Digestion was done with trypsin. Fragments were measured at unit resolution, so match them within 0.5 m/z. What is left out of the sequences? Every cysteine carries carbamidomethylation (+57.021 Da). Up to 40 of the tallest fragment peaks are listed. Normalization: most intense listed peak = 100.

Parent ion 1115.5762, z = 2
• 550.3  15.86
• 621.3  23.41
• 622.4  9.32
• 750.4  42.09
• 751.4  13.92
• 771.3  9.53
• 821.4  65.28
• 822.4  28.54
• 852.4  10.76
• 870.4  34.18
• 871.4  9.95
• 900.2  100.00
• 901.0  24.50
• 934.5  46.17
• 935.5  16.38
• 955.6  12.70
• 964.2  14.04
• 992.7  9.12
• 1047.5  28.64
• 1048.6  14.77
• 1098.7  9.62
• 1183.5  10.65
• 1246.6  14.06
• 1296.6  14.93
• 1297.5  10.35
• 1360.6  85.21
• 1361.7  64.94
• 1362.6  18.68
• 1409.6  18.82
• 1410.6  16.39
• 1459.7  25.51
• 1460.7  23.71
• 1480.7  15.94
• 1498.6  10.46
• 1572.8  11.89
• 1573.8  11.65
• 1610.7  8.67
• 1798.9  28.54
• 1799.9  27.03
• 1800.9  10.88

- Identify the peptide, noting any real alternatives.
  SSEQPELVNQALLAEAFLDR
Probability: 99%
Lower-ranked matches: nothing close

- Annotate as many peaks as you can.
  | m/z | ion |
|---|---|
| 550.3 | y4 |
| 621.3 | y5 |
| 750.4 | y6 |
| 821.4 | y7 |
| 934.5 | y8 |
| 1047.5 | y9 |
| 1246.6 | y11 |
| 1360.6 | y12 |
| 1459.7 | y13 |
| 1572.8 | y14 |
| 1798.9 | y16 |
| 900.2 | y16 2+ |
| 964.2 | y17 2+ |
| 771.3 | b7 |
| 870.4 | b8 |
| 1183.5 | b11 |
| 1296.6 | b12 |
| 1409.6 | b13 |
| 1480.7 | b14 |
| 852.4 | b8-H2O |
| 622.4 | y5 iso1 |
| 751.4 | y6 iso1 |
| 822.4 | y7 iso1 |
| 871.4 | b8 iso1 |
| 935.5 | y8 iso1 |
| 1048.6 | y9 iso1 |
| 1297.5 | b12 iso1 |
| 1361.7 | y12 iso1 |
| 1410.6 | b13 iso1 |
| 1460.7 | y13 iso1 |
| 1573.8 | y14 iso1 |
| 1799.9 | y16 iso1 |